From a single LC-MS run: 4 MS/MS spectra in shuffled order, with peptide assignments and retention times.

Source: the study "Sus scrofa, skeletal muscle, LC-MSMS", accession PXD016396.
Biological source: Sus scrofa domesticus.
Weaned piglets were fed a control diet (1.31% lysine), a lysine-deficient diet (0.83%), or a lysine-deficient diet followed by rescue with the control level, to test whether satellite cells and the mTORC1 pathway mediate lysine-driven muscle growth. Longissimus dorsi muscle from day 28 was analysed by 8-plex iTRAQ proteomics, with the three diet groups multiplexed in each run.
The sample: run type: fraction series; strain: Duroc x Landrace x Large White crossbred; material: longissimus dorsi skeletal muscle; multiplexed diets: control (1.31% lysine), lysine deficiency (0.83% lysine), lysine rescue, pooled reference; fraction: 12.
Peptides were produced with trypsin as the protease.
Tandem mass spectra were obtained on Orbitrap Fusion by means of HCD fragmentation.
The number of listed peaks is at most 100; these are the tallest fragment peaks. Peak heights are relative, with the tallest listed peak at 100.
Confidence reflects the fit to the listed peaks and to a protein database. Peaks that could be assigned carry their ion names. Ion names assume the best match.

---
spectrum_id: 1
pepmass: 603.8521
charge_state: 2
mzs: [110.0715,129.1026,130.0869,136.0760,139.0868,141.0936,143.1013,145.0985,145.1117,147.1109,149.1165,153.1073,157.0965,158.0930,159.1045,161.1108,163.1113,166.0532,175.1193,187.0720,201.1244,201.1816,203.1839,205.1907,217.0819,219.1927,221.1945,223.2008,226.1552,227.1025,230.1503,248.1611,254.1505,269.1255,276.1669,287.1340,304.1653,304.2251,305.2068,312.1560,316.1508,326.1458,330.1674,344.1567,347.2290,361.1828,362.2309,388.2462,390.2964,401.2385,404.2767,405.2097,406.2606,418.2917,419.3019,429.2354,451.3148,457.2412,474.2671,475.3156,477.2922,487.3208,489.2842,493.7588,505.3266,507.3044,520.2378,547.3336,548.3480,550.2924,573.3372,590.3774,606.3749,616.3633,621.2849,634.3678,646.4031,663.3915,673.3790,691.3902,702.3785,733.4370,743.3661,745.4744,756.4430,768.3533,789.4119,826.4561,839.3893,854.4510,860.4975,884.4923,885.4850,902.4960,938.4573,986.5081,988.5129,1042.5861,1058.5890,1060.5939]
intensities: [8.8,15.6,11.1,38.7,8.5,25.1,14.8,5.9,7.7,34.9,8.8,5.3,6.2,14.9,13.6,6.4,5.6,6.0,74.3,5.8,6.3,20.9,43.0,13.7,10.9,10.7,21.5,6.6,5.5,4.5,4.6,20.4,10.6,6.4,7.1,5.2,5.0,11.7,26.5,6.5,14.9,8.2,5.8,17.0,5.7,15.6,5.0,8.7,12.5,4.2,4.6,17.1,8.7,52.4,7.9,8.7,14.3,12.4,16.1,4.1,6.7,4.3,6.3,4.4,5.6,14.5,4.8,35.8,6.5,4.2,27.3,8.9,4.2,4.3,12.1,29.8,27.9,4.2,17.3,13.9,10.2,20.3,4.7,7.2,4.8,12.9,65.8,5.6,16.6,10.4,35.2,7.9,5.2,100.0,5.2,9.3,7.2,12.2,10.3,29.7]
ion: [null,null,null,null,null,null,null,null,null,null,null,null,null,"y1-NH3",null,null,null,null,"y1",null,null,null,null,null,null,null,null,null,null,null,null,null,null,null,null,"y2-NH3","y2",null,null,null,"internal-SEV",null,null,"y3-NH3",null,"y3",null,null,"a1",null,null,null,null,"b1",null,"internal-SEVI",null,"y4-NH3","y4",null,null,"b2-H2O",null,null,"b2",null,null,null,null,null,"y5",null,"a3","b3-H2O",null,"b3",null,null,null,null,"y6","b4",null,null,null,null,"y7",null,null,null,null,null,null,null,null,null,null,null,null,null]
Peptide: [iTRAQ8plex]-ISEVIGER (0.99)
Elution time: 46.3 minutes

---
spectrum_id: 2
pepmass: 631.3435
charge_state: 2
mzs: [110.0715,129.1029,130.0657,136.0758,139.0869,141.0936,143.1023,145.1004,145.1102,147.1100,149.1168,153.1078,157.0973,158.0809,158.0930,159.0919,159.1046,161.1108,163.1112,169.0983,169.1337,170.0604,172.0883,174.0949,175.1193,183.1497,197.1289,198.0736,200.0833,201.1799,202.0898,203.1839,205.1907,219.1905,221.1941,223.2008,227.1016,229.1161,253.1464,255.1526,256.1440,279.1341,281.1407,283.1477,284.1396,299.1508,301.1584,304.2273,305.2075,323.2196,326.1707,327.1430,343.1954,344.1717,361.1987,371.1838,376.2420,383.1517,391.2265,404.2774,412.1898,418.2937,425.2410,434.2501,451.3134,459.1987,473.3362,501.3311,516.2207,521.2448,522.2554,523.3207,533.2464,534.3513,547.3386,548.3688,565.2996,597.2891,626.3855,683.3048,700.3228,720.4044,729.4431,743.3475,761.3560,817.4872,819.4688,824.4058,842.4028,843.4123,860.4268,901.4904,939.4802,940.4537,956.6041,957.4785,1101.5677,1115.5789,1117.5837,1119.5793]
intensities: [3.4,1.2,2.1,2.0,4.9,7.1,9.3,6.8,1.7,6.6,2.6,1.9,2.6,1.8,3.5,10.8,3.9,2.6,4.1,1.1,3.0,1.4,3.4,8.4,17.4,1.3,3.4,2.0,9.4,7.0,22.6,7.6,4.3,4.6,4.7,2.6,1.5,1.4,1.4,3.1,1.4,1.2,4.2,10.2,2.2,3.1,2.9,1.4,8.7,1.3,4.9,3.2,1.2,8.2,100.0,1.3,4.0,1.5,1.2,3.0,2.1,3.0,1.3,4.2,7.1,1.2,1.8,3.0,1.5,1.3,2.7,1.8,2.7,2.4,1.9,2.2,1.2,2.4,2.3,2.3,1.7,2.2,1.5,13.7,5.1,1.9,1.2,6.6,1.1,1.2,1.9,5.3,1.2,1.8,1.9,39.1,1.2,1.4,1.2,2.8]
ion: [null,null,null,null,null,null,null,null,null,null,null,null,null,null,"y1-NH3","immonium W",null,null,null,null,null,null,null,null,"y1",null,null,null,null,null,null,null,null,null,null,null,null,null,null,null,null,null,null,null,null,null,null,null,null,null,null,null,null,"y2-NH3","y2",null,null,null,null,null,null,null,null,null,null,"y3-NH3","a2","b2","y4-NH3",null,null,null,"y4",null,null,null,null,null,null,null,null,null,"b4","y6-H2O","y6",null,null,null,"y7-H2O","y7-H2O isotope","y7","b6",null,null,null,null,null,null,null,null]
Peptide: [iTRAQ8plex]-PVEVGDWR (0.95)
Elution time: 46.6 minutes

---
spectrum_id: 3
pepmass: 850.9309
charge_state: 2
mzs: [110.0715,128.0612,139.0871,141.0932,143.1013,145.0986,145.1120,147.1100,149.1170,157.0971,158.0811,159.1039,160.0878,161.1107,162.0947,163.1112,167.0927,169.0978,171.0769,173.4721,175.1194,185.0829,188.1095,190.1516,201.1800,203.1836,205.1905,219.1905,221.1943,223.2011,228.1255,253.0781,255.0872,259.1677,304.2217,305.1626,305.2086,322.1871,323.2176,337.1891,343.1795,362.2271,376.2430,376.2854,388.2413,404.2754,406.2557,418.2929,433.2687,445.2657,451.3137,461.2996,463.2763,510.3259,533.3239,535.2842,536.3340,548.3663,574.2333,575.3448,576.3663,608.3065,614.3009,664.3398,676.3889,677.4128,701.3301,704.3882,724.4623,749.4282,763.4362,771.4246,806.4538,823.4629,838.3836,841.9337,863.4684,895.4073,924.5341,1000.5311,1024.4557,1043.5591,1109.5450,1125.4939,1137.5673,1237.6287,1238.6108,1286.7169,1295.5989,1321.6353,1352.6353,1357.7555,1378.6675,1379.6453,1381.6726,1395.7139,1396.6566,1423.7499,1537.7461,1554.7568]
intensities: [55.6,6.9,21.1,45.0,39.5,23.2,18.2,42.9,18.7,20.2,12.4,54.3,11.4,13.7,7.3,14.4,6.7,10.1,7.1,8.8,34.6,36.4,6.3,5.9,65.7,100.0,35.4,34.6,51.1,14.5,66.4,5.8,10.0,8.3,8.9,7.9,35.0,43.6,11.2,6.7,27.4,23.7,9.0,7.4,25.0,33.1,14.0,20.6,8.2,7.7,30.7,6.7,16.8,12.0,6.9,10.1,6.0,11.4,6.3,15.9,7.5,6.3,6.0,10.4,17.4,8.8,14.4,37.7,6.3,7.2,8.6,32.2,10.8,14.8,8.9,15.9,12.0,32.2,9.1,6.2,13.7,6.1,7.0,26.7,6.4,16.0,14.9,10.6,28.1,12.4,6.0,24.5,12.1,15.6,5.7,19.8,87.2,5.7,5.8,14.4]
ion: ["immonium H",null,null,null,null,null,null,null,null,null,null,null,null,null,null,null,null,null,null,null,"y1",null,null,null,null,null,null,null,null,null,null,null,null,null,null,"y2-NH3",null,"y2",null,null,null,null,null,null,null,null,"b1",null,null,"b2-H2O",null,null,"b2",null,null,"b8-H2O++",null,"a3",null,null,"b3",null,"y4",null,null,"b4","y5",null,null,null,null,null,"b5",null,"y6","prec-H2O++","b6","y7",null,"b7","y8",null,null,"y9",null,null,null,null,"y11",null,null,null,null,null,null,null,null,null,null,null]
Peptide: [iTRAQ8plex]-TGLTEGHSYEFR (0.99)
Elution time: 35.8 minutes

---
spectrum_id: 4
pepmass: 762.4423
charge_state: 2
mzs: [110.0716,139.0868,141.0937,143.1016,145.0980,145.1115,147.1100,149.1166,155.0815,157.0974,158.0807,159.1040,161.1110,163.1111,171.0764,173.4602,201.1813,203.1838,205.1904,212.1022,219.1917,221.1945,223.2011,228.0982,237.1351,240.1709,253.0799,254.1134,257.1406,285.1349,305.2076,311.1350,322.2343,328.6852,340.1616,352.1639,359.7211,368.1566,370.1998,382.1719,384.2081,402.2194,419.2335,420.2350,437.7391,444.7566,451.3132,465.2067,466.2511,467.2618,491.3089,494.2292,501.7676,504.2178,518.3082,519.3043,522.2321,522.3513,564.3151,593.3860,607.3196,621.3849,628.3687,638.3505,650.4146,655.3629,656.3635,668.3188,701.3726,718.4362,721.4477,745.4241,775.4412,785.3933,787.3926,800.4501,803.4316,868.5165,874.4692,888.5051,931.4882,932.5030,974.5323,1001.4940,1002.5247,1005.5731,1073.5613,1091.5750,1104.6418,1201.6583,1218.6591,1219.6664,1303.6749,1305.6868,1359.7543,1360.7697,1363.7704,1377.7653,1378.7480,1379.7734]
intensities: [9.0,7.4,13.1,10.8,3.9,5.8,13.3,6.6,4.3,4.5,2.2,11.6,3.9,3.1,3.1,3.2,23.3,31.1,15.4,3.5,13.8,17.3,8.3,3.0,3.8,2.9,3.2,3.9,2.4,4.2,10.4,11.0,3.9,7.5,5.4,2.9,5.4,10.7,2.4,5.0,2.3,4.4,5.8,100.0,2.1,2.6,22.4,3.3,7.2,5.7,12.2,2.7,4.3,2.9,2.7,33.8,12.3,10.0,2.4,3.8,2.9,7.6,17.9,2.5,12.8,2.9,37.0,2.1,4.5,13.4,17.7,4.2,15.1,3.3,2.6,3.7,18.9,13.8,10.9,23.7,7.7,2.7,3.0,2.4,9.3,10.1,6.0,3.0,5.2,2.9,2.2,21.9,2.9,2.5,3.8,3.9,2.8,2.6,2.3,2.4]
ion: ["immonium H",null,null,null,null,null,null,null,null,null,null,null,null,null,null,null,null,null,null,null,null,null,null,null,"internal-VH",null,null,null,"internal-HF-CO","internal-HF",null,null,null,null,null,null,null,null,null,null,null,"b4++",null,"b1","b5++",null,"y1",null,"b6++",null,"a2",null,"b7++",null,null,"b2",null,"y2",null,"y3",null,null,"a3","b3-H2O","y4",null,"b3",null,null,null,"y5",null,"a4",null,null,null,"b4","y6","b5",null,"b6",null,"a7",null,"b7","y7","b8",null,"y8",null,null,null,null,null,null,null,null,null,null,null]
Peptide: [iTRAQ8plex]-DVHFAGAAK[iTRAQ8plex] (0.99)
Elution time: 27.6 minutes